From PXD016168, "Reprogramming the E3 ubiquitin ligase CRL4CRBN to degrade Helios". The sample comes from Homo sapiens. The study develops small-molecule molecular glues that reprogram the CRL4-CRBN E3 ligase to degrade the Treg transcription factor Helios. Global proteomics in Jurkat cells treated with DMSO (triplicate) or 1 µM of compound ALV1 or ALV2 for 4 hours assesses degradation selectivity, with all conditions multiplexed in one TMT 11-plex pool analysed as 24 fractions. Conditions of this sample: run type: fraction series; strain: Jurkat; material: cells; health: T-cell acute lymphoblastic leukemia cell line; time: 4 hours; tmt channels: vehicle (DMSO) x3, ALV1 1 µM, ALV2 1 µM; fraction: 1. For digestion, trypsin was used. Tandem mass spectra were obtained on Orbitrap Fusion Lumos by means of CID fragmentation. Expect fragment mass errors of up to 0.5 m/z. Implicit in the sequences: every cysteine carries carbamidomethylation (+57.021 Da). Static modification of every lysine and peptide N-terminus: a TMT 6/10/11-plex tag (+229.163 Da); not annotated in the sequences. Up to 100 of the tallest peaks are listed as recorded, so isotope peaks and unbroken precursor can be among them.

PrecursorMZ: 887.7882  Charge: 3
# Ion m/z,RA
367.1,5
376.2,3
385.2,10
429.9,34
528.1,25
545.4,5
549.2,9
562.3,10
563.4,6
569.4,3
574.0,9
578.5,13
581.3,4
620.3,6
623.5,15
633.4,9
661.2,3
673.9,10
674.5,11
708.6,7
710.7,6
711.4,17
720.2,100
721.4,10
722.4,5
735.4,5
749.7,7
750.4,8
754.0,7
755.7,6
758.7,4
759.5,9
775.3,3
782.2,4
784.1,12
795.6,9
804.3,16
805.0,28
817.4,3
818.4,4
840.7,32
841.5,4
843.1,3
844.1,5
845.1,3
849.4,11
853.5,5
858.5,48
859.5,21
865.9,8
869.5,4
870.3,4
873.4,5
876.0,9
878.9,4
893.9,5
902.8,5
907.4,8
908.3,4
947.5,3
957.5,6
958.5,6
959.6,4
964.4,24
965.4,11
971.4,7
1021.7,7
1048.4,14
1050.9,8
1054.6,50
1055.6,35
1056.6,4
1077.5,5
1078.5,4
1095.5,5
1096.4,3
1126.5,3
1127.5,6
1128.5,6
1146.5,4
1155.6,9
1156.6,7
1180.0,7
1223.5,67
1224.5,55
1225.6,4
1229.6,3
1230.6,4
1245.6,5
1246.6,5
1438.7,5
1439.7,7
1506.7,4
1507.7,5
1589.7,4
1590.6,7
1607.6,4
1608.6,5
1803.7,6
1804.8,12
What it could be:
  APS[Phospho]VASSWQPWTPVPQAGEK | 65%
  APSVAS[Phospho]SWQPWTPVPQAGEK | 25%
  APSVASS[Phospho]WQPWTPVPQAGEK | 5%
Protein's organism: Homo sapiens; Observed mass: 2660.343 Da
Ions assigned (top candidate):
376.2 y1
562.3 y3
633.4 y4
858.5 y6
429.9 y6++
957.5 y7
1054.6 y8
528.1 y8++
1155.6 y9
578.5 y9++
1438.7 y11
720.2 y11++
784.1 y12++
964.4 y15++
735.4 b5
1095.5 b8
1223.5 b9
1506.7 b11
754.0 b11++
1607.6 b12
1803.7 b14
1077.5 b8-H2O
795.6 b12-H2O++
711.4 y11-NH3++ or y11-H2O++
859.5 y6 M+1
1055.6 y8 M+1
1078.5 b8-H2O M+1
1096.4 b8 M+1
1156.6 y9 M+1
1224.5 b9 M+1